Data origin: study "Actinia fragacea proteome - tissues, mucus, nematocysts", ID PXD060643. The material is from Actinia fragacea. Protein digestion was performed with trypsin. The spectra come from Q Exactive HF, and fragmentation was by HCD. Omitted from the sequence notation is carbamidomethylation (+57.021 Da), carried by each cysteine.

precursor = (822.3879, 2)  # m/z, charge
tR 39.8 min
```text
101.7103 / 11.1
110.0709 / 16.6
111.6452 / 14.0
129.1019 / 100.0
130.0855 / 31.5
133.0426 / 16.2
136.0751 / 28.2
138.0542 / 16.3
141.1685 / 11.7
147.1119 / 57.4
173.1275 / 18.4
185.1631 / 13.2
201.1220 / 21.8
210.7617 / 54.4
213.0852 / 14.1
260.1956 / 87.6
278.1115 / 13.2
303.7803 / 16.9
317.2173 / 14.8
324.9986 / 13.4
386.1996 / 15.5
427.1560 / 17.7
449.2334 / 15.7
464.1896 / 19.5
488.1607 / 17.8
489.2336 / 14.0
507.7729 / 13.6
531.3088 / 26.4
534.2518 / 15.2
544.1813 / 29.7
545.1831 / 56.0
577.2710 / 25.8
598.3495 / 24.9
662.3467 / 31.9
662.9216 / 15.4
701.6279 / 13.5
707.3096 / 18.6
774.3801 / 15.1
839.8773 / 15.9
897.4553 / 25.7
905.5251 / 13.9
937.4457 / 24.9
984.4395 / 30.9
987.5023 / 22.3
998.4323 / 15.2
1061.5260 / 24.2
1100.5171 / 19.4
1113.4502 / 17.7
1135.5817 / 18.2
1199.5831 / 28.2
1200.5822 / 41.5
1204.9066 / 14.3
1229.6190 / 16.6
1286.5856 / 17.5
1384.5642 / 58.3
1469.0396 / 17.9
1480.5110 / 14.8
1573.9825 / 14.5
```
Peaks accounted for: 147.1119 is y(1) +K | 260.1956 is y(2) +I | 531.3088 is y(5) +GVD | 774.3801 is y(7) +QD | 937.4457 is y(8) +Y | 1100.5171 is y(9) +Y | 1286.5856 is y(10) +W | 707.3096 is b(6) | 998.4323 is b(8) +YQ | 1113.4502 is b(9) +D | 1384.5642 is b(12) +GVD | 129.1019 is y(1)-H2O | 130.0855 is y(1)-NH3 | 136.0751 is Imm-Y
Rank 1: KGGDWYYQDGVDIK
Est. probability: 0.99
Calculated monoisotopic mass: 1642.7627 Da; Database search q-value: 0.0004; Order not fixed by the main ion series: K1-D4, G10-D12